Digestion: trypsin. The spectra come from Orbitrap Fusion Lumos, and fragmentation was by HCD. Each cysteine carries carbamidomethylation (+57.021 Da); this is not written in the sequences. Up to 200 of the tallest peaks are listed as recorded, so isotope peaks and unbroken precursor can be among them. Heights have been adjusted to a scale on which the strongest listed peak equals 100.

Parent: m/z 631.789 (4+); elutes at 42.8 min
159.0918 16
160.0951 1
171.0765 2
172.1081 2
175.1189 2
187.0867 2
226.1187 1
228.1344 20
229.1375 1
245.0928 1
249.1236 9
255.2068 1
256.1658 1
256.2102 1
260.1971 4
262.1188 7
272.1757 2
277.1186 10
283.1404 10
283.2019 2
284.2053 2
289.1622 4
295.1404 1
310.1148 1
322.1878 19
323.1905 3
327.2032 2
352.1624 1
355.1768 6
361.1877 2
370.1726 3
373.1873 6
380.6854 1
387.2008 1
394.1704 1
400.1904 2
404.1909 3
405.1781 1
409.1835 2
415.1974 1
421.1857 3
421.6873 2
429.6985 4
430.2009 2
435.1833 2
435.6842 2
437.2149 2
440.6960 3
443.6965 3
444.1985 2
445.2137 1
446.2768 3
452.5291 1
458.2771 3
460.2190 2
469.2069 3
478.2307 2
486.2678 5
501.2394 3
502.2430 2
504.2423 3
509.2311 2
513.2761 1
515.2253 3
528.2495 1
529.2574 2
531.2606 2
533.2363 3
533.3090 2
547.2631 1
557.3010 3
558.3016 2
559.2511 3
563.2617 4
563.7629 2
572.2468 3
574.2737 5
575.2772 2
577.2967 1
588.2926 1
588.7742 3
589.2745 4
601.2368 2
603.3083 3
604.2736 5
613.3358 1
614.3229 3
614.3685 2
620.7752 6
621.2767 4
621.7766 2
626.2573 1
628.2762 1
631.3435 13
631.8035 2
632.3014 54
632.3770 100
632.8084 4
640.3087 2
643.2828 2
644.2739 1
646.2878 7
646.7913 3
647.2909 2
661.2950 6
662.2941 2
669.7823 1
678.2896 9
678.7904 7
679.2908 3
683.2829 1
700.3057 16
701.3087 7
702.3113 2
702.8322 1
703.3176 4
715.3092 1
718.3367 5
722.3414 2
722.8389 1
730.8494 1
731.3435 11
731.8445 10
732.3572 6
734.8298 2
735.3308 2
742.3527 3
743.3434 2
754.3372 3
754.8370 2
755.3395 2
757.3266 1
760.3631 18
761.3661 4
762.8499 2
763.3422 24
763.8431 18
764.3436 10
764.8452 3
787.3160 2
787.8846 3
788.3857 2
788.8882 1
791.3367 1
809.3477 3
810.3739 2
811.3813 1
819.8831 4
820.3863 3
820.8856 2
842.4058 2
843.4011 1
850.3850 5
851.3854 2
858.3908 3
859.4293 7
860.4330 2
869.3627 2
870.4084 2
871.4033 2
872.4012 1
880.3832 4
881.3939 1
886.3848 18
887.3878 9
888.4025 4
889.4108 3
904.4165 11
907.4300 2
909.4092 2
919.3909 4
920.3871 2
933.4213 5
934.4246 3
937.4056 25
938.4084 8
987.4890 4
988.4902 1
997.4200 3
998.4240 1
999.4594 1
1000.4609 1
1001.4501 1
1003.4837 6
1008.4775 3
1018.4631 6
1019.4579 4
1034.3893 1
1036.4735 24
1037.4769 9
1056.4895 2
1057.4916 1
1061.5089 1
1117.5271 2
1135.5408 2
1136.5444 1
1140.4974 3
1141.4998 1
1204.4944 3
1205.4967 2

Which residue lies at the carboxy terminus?
R, arginine.

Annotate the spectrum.
immonium W at 159.0918; immonium W M+1 at 160.0951; y1 at 175.1189; internal GHD at 310.1148; y2 at 322.1878; y2 M+1 at 323.1905; y5 2+ at 352.1624; b4 at 409.1835; b7-NH3 2+ at 435.1833; b7-NH3 2+ M+1 at 435.6842; y3 at 437.2149; b7 2+ at 443.6965; b7 2+ M+1 at 444.1985; y10 3+ at 452.5291; y12 3+ at 509.2311; y8-CH4SO 2+ at 531.2606; y8 2+ at 563.2617; y8 2+ M+1 at 563.7629; b5 at 572.2468; y4 at 574.2737; y4 M+1 at 575.2772; y9-CH4SO 2+ at 588.7742; y9-CH4SO 2+ M+1 at 589.2745; y9 2+ at 620.7752; y9 2+ M+1 at 621.2767; y9 2+ M+2 at 621.7766; y10-CH4SO 2+ at 646.2878; y10-CH4SO 2+ M+1 at 646.7913; y10-CH4SO 2+ M+2 at 647.2909; y10 2+ at 678.2896; y10 2+ M+1 at 678.7904; y10 2+ M+2 at 679.2908; b6-NH3 at 683.2829; b6 at 700.3057; b6 M+1 at 701.3087; b6 M+2 at 702.3113; y11-CH4SO 2+ at 702.8322; y5 at 703.3176; y12-CH4SO 2+ at 731.3435; y12-CH4SO 2+ M+1 at 731.8445; y11 2+ at 734.8298; y11 2+ M+1 at 735.3308; y12-H2O 2+ at 754.3372; y12-H2O 2+ M+1 at 754.8370; y12-H2O 2+ M+2 at 755.3395; y12 2+ at 763.3422; y12 2+ M+1 at 763.8431; y12 2+ M+2 at 764.3436; y12 2+ M+3 at 764.8452; y13-CH4SO 2+ at 787.8846; y13-CH4SO 2+ M+1 at 788.3857; y13-CH4SO 2+ M+2 at 788.8882; y13 2+ at 819.8831; y13 2+ M+1 at 820.3863; y13 2+ M+2 at 820.8856; y6 at 850.3850; y6 M+1 at 851.3854; a7 at 858.3908; b7-NH3 at 869.3627; b7 at 886.3848; b7 M+1 at 887.3878; y14-NH3 2+ at 904.4165; y7-CH4SO at 933.4213; y7-CH4SO M+1 at 934.4246; y7 at 997.4200; y7 M+1 at 998.4240; b9 at 1056.4895; b9 M+1 at 1057.4916

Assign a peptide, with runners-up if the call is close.
VGHDYQWIGLN[Deamidated]DKM[Oxidation]FEHDFR
Assignment confidence: 99%

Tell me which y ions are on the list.
y1, y2, y3, y4, y5, y6, y7, y8, y9, y10, y11, y12 and y13.

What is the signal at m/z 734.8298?
For m/z 734.8298, the assignment is y11 2+: the last 11 residues (LNDKMFEHDFR), charge 2+.

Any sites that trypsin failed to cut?
1, on the C-terminal side of K13.